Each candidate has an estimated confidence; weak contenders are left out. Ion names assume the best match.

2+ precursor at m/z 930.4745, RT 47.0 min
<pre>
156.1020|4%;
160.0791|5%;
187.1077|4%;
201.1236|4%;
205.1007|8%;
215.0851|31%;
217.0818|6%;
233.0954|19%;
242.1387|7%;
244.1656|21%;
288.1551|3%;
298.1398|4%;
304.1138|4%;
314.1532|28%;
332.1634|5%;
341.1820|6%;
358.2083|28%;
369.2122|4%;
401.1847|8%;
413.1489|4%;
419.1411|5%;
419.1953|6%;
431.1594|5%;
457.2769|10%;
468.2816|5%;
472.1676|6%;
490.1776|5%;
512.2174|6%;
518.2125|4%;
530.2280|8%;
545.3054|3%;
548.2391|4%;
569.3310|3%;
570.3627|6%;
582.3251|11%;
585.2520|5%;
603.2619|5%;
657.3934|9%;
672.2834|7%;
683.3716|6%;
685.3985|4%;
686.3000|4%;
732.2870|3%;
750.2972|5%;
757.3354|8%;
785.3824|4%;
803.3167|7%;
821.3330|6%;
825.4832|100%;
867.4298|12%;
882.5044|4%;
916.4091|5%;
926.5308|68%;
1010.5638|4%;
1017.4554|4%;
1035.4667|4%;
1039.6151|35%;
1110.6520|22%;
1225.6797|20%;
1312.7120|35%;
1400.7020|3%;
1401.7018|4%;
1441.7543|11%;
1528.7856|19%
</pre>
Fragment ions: y8 825.4832 | y9 926.5308 | y10 1039.6151 | y13 1312.7120 | b2-18 215.0851 | b3-18 314.1532 | y3 358.2083 | y11 1110.6520 | y2 244.1656 | y12 1225.6797 | b2 233.0954 | y15 1528.7856 | y14 1441.7543 | internal PASLVN 582.3251 | y4 457.2769 | y6 657.3934 | b5-18 530.2280 | b4-18 401.1847 | a2 205.1007 | b8-18 803.3167 | b4 419.1953 | internal SE 217.0818 | b8 821.3330 | y5 570.3627 | y3-17 341.1820 | b7 750.2972 | b9-18 916.4091 | internal SESD 419.1411 | b3 332.1634 | internal PASLV 468.2816 | internal VS 187.1077 | internal TV 201.1236 | b10-18 1017.4554 | b5 548.2391 | b10 1035.4667 | internal SES 304.1138 | internal PASL 369.2122 | b7-18 732.2870 | internal TVS 288.1551
Rank 1: MTVSESDALTPASLVNPK
Match probability: 99%
Elemental formula: C79H134N20O29S
Calculated monoisotopic mass: 1858.9346 Da
Error: -0.1 ppm
Explained intensity: 82%
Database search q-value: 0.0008
Organism: Synechocystis sp.
Observed mass: 1858.934 Da
Order taken from the database: M1-T2, P11-A12, P17-K18

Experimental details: The sample was obtained from Synechocystis sp. PCC 6803 substr. GT-I. Bead-beating lysis in 8 M urea/TEAB, DTT/CAA reduction-alkylation, Lys-C then trypsin digestion, C18 Sep-Pak cleanup; nanoLC on 50 cm C18 column, 90 min gradient, Q Exactive HF data-dependent Top 8 acquisition. Conditions of this sample: strain: PCC 6803 substrain GT-I; material: cells; medium: BG-11; setting: turbidostat photobioreactor, artificial day-night light regime, 7% CO2. Digestion enzyme: trypsin. The measurements used Q Exactive HF as the mass spectrometer and HCD for fragmentation.